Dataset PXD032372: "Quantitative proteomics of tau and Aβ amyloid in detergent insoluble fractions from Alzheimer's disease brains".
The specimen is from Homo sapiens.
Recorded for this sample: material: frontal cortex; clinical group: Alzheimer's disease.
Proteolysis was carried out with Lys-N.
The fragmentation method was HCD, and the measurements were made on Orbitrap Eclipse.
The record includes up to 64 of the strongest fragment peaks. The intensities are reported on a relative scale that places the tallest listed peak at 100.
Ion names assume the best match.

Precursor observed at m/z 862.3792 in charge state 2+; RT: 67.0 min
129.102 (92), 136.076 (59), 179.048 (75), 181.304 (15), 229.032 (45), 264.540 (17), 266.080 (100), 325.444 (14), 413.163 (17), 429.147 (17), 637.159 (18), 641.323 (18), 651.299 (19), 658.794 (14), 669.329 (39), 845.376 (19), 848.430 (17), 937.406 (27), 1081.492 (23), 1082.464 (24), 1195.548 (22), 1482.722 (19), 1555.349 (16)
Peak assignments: imm. Y = 136.076; y1 = 179.048; y2 = 266.080; y3 = 429.147; b5 = 669.329; b9 = 1081.492
Best hit: KTFYEPGEEITYSC(cam) [90%]
Elemental formula: C77H110N16O27S | Matched intensity: 43% | Organism: Homo sapiens | Precursor neutral mass: 1722.744 Da